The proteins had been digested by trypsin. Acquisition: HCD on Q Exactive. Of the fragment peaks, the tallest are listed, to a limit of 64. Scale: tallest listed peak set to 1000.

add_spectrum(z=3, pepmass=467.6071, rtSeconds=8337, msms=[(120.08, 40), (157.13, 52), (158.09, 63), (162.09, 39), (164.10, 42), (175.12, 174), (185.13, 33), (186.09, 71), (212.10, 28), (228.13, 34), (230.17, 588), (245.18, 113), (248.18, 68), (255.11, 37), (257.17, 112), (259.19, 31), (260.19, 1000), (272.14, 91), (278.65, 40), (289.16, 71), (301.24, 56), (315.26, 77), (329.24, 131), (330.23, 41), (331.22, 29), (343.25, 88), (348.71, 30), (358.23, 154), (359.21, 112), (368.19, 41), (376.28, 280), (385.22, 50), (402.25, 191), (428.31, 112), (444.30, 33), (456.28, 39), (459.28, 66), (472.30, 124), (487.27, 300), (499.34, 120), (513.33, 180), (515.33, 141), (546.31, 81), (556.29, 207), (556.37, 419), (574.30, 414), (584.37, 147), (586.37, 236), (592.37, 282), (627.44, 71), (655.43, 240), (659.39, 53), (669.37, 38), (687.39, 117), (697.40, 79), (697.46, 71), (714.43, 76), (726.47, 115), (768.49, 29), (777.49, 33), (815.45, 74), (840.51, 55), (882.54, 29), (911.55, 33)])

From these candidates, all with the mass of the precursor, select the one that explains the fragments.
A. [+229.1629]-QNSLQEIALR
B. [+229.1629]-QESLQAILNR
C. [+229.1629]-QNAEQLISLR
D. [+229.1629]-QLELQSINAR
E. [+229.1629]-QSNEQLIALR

The answer is B. b and y ions matched to peaks: 2 for A, 11 for B, 2 for C, 2 for D and 2 for E.

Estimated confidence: very strong
Fragment ions: 175.12 y1, 289.16 y2, 402.25 y3, 515.33 y4, 586.37 y5, 714.43 y6, 358.23 b1, 487.27 b2, 574.30 b3, 687.39 b4, 815.45 b5, 158.09 y1-NH3, 272.14 y2-NH3, 385.22 y3-NH3, 697.40 y6-NH3, 556.29 b3-H2O, 669.37 b4-H2O, 330.23 a1, 459.28 a2, 546.31 a3, 659.39 a4, 230.17 intact tag